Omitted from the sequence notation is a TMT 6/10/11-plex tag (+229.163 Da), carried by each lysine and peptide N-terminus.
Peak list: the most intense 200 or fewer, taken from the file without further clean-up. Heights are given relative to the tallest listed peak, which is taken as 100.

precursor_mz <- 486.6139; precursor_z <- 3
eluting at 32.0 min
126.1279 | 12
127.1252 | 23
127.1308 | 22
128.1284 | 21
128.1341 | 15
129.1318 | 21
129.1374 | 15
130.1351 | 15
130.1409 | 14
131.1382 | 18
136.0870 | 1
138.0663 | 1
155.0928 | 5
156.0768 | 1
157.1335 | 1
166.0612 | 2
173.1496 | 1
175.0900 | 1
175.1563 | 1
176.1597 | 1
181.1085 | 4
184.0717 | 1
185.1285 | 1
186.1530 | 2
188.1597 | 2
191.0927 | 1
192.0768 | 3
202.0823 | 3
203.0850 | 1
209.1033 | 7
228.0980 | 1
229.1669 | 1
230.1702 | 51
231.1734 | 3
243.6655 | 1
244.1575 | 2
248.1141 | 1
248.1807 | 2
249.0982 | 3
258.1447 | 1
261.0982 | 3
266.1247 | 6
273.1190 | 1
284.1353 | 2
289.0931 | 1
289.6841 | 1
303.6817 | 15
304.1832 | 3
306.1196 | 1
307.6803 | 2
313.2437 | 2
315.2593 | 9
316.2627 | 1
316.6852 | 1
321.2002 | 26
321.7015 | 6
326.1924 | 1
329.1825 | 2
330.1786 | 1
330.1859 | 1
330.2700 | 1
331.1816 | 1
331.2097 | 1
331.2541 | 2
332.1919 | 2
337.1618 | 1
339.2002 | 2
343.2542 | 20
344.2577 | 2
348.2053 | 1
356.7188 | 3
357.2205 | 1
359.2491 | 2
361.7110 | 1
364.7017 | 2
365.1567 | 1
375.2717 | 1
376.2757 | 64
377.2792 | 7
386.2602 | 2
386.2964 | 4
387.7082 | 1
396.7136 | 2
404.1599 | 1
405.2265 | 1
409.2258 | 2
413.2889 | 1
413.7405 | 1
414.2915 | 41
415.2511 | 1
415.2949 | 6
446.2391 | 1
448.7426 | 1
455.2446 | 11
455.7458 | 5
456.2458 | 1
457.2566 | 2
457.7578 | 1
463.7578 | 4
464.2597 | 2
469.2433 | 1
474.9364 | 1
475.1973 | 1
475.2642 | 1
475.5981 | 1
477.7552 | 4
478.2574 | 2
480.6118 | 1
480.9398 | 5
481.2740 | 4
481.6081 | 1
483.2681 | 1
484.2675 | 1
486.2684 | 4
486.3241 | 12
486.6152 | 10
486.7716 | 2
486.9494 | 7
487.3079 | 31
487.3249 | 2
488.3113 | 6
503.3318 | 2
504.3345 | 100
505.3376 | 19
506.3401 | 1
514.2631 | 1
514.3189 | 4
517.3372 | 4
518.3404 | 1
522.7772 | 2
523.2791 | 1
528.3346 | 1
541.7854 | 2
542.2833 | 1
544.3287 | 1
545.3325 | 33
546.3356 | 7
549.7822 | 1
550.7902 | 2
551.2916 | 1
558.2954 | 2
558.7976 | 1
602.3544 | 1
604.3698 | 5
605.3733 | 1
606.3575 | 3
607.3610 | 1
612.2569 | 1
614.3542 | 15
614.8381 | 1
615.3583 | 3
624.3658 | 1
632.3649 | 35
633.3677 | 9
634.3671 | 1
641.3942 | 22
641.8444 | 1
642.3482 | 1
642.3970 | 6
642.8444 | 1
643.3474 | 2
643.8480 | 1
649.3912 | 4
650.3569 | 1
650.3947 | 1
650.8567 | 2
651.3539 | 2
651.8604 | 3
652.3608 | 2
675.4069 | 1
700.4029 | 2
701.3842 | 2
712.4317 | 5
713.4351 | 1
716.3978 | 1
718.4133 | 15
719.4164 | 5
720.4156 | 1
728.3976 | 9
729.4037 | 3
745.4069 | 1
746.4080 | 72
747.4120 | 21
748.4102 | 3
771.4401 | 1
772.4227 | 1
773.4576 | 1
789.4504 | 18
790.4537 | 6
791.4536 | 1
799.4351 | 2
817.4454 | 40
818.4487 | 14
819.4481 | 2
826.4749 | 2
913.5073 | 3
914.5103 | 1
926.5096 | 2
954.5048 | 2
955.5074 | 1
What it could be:
  LAMSNAHQK [very high]
Modifications: only the fixed ones; Chemical formula: C57[13C]8H110N16[15N]2O17S; Calculated mass: 1456.8226 Da; Precursor error: -1.9 ppm; Explained intensity: 83%; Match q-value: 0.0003; Organism: Drosophila melanogaster
What each peak is: y1 = 376.2757, y2 = 504.3345, y3 = 641.3942, y3^2 = 321.2002, y4 = 712.4317, y4^2 = 356.7188, y5 = 826.4749, y5^2 = 413.7405, y6 = 913.5073, y6^2 = 457.2566, y7^2 = 522.7772, y8^2 = 558.2954, b1 = 343.2542, b2 = 414.2915, b3 = 545.3325, b4 = 632.3649, b5 = 746.4080, b6 = 817.4454, b7 = 954.5048, b7^2 = 477.7552, b8^2 = 541.7854, y1-NH3 = 359.2491, y2-H2O = 486.3241, y2-NH3^2 = 244.1575, y3-NH3 = 624.3658, y4-NH3^2 = 348.2053, y5-NH3^2 = 405.2265, y6-NH3^2 = 448.7426, y7-NH3^2 = 514.2631, y8-NH3^2 = 549.7822, b4-H2O = 614.3542, b5-H2O = 728.3976, b6-H2O = 799.4351, b7-NH3^2 = 469.2433, a1 = 315.2593, a2 = 386.2964, a3 = 517.3372, a4 = 604.3698, a5 = 718.4133, a6 = 789.4504, a7 = 926.5096, precursor-H2O^3 = 480.6118, precursor-NH3^3 = 480.9398, precursor^3 = 486.6152, internal AM-CO = 175.0900, internal AH-CO = 181.1085, internal SN-H2O = 184.0717, internal SN = 202.0823, internal AM = 203.0850, internal AH = 209.1033, internal HQ = 266.1247, internal SNA = 273.1190, internal AHQ = 337.1618, internal AMSN = 404.1599, cleaved tag = 230.1702, reporter ion = 126.1279, reporter ion = 127.1252, reporter ion = 127.1308, reporter ion = 128.1284, reporter ion = 128.1341, reporter ion = 129.1318, reporter ion = 129.1374, reporter ion = 130.1351, reporter ion = 130.1409, reporter ion = 131.1382, cleaved tag iso1 = 231.1734, a1 iso1 = 316.2627, y3^2 iso1 = 321.7015, b1 iso1 = 344.2577, y4^2 iso1 = 357.2205, y1 iso1 = 377.2792, b2 iso1 = 415.2949, y6^2 iso1 = 457.7578, b7^2 iso1 = 478.2574, precursor-NH3^3 iso1 = 481.2740, precursor-NH3^3 iso2 = 481.6081, precursor^3 iso1 = 486.9494, y2 iso1 = 505.3376, y2 iso2 = 506.3401, a3 iso1 = 518.3404, y7^2 iso1 = 523.2791, b8^2 iso1 = 542.2833, b3 iso1 = 546.3356, y8^2 iso1 = 558.7976, a4 iso1 = 605.3733, b4-H2O iso1 = 615.3583, b4 iso1 = 633.3677, b4 iso2 = 634.3671, y3 iso1 = 642.3970, y4 iso1 = 713.4351, a5 iso1 = 719.4164, a5 iso2 = 720.4156, b5-H2O iso1 = 729.4037, b5 iso1 = 747.4120, b5 iso2 = 748.4102, a6 iso1 = 790.4537, a6 iso2 = 791.4536, b6 iso1 = 818.4487, b6 iso2 = 819.4481, y6 iso1 = 914.5103, b7 iso1 = 955.5074

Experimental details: Sampled organism(s): Drosophila melanogaster. For digestion, trypsin was used. Instrument: Orbitrap Fusion; fragmentation: HCD.